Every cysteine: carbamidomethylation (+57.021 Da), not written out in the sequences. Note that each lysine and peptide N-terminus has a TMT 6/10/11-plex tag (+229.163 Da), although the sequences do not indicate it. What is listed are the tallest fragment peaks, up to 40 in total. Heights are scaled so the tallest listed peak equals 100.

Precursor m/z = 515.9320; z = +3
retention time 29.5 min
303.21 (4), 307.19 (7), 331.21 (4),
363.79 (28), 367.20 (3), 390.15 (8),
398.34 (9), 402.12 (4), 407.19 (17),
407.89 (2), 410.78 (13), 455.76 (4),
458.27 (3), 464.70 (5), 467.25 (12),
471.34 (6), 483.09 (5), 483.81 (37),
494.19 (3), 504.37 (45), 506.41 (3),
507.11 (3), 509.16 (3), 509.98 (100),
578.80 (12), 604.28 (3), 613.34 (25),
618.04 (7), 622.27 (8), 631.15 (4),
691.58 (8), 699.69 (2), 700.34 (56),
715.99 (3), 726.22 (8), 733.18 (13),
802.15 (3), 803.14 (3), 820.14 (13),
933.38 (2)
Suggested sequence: TPGQLSDNNSRQ (99%)
Mods: only the fixed ones
Error: -0.3 ppm
Matched intensity: 77%
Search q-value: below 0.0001
Source protein: Vacuolar protein sorting-associated protein 26B (Vps26b, Q8C0E2)
Position in protein: 325-336
Species: Mus musculus
Residues whose order the peaks leave open: P2-Q4
Assigned peaks:
303.21 (4) unassigned, 307.19 (7) unassigned, 331.21 (4) b1,
363.79 (28) b5(2+), 367.20 (3) y6(2+), 390.15 (8) y3,
398.34 (9) b6-H2O(2+), 402.12 (4) unassigned, 407.19 (17) b6(2+),
407.89 (2) unassigned, 410.78 (13) y7(2+), 455.76 (4) unassigned,
458.27 (3) unassigned, 464.70 (5) b7(2+), 467.25 (12) y8(2+) or b3-H2O,
471.34 (6) unassigned, 483.09 (5) unassigned, 483.81 (37) unassigned,
494.19 (3) unassigned, 504.37 (45) y4, 506.41 (3) unassigned,
507.11 (3) unassigned, 509.16 (3) unassigned, 509.98 (100) p-H2O(3+),
578.80 (12) b9(2+), 604.28 (3) unassigned, 613.34 (25) b4,
618.04 (7) unassigned, 622.27 (8) b10(2+), 631.15 (4) unassigned,
691.58 (8) unassigned, 699.69 (2) unassigned, 700.34 (56) b11(2+),
715.99 (3) unassigned, 726.22 (8) b5, 733.18 (13) y6,
802.15 (3) unassigned, 803.14 (3) unassigned, 820.14 (13) y7,
933.38 (2) y8

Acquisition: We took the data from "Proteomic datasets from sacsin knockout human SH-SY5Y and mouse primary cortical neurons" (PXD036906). Sample species: Mus musculus. Proteins were proteolysed with trypsin. Fragmented by CID. Fragment tolerance: 0.5 m/z.